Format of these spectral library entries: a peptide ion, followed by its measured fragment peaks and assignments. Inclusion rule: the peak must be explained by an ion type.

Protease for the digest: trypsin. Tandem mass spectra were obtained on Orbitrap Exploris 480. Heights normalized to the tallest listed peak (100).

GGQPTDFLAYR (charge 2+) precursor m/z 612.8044
120.081 ... 6% <immonium F>
136.075 ... 13% <immonium Y>
175.119 ... 11% <y1>
199.106 ... 7% <internal-PT>
243.108 ... 18% <b3>
409.221 ... 13% <y3>
491.754 ... 11% <y8^2>
492.253 ... 12% <y8^2 isotope>
522.307 ... 8% <y4>
669.373 ... 25% <y5>
784.401 ... 18% <y6>
885.447 ... 25% <y7>
982.497 ... 100% <y8>
P(correct): 0.99

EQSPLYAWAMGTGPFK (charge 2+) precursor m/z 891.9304
183.149 ... 44% <internal-PL-28>
211.143 ... 32% <internal-PL>
240.098 ... 85% <b2-18>
258.107 ... 29% <b2>
327.130 ... 30% <b3-18>
396.189 ... 36% <y8-17^2>
424.181 ... 31% <b4-18>
606.328 ... 29% <y6>
737.372 ... 51% <y7>
808.401 ... 60% <y8>
994.483 ... 61% <y9>
1065.526 ... 100% <y10>
1228.572 ... 60% <y11>
1438.707 ... 32% <y13>
P(correct): 0.99